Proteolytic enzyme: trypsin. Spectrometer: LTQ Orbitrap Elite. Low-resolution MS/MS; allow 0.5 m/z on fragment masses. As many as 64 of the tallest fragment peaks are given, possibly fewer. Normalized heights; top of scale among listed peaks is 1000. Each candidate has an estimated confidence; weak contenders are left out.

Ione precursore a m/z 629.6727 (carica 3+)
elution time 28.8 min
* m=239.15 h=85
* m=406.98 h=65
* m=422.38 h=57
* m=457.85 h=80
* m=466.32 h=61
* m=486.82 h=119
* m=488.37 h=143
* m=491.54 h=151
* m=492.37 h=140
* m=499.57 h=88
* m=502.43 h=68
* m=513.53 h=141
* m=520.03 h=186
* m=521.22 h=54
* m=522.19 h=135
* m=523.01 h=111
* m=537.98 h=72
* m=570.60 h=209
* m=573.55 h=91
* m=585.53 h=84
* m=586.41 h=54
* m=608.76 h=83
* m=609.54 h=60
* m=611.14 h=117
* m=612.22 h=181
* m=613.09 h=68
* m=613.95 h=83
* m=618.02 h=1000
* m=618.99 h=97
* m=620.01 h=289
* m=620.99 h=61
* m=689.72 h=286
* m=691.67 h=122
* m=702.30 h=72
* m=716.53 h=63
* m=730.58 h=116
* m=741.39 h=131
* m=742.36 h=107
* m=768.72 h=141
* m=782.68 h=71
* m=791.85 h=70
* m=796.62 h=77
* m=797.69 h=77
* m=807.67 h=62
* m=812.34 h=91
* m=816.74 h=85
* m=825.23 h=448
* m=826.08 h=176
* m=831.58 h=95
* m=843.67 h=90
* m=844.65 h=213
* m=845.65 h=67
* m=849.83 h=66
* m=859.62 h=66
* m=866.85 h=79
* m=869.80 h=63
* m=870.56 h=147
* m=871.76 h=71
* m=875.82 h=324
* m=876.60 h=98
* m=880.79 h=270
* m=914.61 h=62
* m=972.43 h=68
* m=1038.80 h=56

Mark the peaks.
488.37 = y4; 730.58 = y6 +LE; 844.65 = y7 +N; 491.54 = y8^2 +H; 1038.80 = y9 +G; 520.03 = y9^2; 689.72 = y12^2 +PLE; 768.72 = y14^2 +GT; 825.23 = y15^2 +L; 875.82 = y16^2 +T; 239.15 = b2 +HT; 831.58 = b8-18; 513.53 = b10-18^2; 570.60 = b11-18^2; 691.67 = b13-18^2; 845.65 = y7 iso1

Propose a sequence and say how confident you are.
HTLGTPLEGHNLETVIR
Certainty: firm

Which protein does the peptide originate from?
Superoxide dismutase, putative (Tb06.4F7.290, Q586A1), residues 95 to 111.